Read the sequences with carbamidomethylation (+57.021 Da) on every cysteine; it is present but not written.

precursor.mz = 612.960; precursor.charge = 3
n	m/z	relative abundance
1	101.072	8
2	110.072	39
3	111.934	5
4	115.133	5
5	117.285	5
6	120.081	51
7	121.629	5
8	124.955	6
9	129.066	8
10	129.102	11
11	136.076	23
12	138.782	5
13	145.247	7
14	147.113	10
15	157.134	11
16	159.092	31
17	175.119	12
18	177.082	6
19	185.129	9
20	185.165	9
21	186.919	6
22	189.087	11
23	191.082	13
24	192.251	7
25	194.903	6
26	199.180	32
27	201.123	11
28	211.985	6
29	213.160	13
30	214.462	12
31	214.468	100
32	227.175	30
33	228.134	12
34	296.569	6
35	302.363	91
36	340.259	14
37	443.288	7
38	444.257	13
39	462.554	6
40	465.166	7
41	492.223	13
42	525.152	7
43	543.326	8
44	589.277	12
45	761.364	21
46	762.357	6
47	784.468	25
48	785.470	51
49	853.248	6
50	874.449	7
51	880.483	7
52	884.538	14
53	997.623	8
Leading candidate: AGEMNFDVVIATPDAMR
Match confidence: fairly high, 90%
Modifications: none; Elemental formula: C78H125N21O26S2; Calculated monoisotopic mass: 1835.8546 Da; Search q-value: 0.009; From protein: Large ribosomal subunit protein uL1 (rplA, Q5ZYQ3); Taxon: Legionella pneumophila; Measured neutral mass: 1835.858 Da
What each peak is: 175.119 y1 | 492.223 y4 | 589.277 y5 | 761.364 y7 | 874.449 y8 | 129.066 b2 | 101.072 a2 | 120.081 Imm-F

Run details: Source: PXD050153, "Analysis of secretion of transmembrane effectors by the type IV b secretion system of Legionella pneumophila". The sample originates from Legionella pneumophila. Cleaved with trypsin. The instrument in this experiment was Q Exactive; ions were fragmented by HCD.